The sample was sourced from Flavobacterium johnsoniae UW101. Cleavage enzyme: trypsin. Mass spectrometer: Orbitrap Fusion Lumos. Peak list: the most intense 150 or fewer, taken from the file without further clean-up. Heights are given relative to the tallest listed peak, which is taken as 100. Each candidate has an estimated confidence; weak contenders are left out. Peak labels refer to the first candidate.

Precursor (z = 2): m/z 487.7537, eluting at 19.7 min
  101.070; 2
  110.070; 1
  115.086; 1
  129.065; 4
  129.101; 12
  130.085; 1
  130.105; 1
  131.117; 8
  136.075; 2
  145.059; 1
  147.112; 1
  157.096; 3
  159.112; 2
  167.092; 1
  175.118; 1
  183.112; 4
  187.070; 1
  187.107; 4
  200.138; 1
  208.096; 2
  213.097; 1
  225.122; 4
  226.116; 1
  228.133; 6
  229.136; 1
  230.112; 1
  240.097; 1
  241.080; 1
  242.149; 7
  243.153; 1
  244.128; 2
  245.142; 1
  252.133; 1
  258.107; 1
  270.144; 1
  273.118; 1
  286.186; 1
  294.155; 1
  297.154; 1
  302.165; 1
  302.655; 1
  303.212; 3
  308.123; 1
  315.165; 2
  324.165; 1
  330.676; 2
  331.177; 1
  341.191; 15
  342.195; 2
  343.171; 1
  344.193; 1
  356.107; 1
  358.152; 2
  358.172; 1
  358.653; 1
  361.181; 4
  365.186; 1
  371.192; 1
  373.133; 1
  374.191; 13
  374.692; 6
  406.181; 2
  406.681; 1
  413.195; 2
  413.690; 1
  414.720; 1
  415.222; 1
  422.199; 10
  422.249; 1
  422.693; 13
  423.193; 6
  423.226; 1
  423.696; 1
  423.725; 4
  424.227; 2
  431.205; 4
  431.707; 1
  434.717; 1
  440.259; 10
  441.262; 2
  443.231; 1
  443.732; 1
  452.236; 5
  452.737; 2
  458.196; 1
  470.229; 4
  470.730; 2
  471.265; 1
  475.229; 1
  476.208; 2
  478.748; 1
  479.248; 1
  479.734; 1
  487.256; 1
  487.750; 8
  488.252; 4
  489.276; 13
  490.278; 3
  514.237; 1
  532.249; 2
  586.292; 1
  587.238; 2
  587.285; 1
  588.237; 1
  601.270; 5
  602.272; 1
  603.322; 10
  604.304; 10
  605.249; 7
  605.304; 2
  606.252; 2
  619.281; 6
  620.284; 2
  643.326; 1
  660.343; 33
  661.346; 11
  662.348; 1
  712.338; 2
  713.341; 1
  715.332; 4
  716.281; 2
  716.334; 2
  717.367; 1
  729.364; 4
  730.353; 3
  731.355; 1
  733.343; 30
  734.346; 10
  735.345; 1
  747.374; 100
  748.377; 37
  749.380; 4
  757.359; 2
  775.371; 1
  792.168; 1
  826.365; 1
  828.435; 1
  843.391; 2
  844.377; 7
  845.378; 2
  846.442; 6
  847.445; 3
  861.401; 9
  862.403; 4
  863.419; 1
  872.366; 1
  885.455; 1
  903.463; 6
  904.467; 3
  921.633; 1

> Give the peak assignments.
y1	147.112
y2	341.191
y3	440.259
y4	603.322
y4(2+)	302.165
y5	660.343
y5(2+)	330.676
y6	747.374
y6(2+)	374.191
y7	846.442
y7(2+)	423.725
y8	903.463
y8(2+)	452.236
b2	129.065
b3	228.133
b4	315.165
y1-H2O	129.101
y1-NH3	130.085
y2-NH3	324.165
y3-H2O	422.249
y4-NH3	586.292
y6-H2O	729.364
y6-NH3	730.353
y6-H2O(2+)	365.186
y7-H2O	828.435
y7-H2O(2+)	414.720
y8-H2O	885.455
y8-H2O(2+)	443.231
b4-H2O	297.154
a2	101.070
a3	200.138
precursor-H2O(2+)	478.748
int. SG	145.059
int. GV	157.096
int. VS-CO	159.112
int. VS	187.107
int. GVS-H2O	226.116
int. GVS	244.128
int. VH(cam)	294.155
int. SGY	308.123
int. GYVH(cam)	514.237
Imm-H	110.070
Imm-Y	136.075
y1-H2O+i	130.105
b3+i	229.136
y5(2+)+i	331.177
y2+i	342.195
y6(2+)+i	374.692
y7-H2O(2+)+i	415.222
y7(2+)+i	424.227
y3+i	441.262
y8-H2O(2+)+i	443.732
y8(2+)+i	452.737
precursor-H2O(2+)+i	479.248
y5+i	661.346
y5+2i	662.348
y6-NH3+i	731.355
y6+i	748.377
y6+2i	749.380
y7+i	847.445
y8+i	904.467

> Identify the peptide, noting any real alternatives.
AGVSGYVH(cam)K
Est. probability: 90%

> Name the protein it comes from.
Two component transcriptional regulator, LuxR family (Fjoh_1791, A5FJ00), residues 96 to 104.

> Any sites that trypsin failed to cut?
None present.

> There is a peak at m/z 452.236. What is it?
You are looking at y8(2+) at m/z 452.236, which corresponds to the last 8 residues (GVSGYVHK), charge 2+.